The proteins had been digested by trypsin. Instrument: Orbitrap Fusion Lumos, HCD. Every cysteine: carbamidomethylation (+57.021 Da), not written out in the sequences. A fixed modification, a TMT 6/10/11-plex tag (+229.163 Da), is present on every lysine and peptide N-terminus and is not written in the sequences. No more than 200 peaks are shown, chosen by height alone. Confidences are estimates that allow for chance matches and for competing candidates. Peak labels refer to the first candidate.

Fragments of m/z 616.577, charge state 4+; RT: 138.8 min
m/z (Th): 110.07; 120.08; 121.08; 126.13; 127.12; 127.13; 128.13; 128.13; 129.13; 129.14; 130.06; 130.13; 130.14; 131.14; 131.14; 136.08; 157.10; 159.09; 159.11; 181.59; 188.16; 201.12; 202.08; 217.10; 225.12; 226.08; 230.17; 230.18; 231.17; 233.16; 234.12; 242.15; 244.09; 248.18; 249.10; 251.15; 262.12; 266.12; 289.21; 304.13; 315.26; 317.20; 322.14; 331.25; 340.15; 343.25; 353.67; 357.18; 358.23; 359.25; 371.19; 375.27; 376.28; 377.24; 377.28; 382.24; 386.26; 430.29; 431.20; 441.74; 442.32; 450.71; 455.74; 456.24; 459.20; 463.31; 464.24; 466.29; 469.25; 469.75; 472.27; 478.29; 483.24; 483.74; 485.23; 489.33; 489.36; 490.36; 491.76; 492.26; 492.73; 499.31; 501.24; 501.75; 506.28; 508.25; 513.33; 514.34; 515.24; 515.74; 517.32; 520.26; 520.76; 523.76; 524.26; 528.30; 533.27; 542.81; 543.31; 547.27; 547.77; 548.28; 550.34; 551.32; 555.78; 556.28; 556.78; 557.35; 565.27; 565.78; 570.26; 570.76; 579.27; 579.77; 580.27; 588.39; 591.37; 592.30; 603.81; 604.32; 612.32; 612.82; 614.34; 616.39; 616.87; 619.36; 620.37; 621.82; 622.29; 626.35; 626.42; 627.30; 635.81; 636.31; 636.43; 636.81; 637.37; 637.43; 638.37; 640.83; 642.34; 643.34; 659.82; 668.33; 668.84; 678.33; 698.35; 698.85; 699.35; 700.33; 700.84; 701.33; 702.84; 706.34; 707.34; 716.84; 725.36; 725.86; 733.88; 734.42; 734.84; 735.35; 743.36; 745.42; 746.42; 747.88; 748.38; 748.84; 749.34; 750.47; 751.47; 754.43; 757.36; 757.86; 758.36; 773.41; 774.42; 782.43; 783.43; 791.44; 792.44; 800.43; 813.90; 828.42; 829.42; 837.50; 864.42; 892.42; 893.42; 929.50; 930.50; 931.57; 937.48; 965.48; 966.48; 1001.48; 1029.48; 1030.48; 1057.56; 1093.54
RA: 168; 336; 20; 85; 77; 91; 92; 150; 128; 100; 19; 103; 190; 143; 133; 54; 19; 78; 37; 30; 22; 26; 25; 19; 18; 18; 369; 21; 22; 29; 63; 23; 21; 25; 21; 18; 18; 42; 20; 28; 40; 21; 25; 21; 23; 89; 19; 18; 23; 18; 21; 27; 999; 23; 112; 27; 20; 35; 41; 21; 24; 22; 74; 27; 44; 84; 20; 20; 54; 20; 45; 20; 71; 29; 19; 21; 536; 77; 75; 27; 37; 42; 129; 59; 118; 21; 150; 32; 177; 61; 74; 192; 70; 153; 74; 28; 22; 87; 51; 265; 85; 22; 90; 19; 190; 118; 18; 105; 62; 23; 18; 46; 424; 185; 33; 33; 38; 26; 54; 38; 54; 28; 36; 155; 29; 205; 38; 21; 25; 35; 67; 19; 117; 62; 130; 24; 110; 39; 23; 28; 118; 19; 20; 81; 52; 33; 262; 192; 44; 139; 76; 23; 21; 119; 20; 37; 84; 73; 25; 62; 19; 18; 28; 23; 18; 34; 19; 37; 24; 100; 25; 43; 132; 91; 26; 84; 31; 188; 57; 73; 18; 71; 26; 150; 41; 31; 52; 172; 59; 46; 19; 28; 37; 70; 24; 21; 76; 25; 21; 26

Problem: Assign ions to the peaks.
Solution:
mz,ion
110.07,H immonium
120.08,F immonium
121.08,F immonium 13C
126.13,reporter
127.12,reporter
127.13,reporter
128.13,reporter
128.13,reporter
129.13,reporter
129.14,reporter
130.13,reporter
130.14,reporter
131.14,reporter
131.14,reporter
159.09,W immonium
201.12,LS internal
202.08,SN internal
226.08,EN-H2O internal
230.17,intact tag
231.17,intact tag 13C
234.12,NF-CO internal
242.15,QL internal
244.09,EN internal
262.12,NF internal
266.12,HQ internal
289.21,a1+
317.20,b1+
357.18,LEN internal
359.25,y1-NH3+
371.19,QLE internal
376.28,y1+
377.28,y1+ 13C
464.24,b2+
485.23,QLEN internal
489.36,y2+
490.36,y2+ 13C
508.25,HQLE internal
515.24,b6++
515.74,b6++ 13C
528.30,b3-CH4SO+
570.26,b7-H2O++
570.76,b7-NH3++
579.27,b7++
579.77,b7++ 13C
580.27,b7++ 13C2
592.30,b3+
612.32,precursor-NH3++++
627.30,b8-NH3++
635.81,b8++
636.31,b8++ 13C
636.43,y3+
636.81,b8++ 13C2
637.43,y3+ 13C
642.34,b4-CH4SO+
643.34,b4-CH4SO+ 13C
700.33,b9++
700.84,b9++ 13C
701.33,b9++ 13C2
706.34,b4+
707.34,b4+ 13C
748.84,b10-NH3++
749.34,b10-NH3++ 13C
750.47,y4+
751.47,y4+ 13C
757.36,b10++
757.86,b10++ 13C
758.36,b10++ 13C2
813.90,b11++
828.42,b5-CH4SO+
829.42,b5-CH4SO+ 13C
837.50,y5+
864.42,a5+
892.42,b5+
893.42,b5+ 13C
965.48,b6-CH4SO+
966.48,b6-CH4SO+ 13C
1001.48,a6+
1029.48,b6+
1030.48,b6+ 13C
1093.54,b7-CH4SO+

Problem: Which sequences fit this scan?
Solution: SM(ox)QNWHQLENLSNFIK (99%)

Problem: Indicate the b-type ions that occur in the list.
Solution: b1, b2, b3, b4, b5, b6, b7, b8, b9, b10 and b11.

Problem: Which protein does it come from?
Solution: Calponin-2 (CNN2, Q08094), residues 78 to 93; number of other genes with the same peptide: 1.

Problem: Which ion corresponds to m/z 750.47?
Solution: m/z 750.47 is assigned as y4+, that is, the last 4 residues (NFIK), charge 1+.

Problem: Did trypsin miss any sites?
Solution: Zero.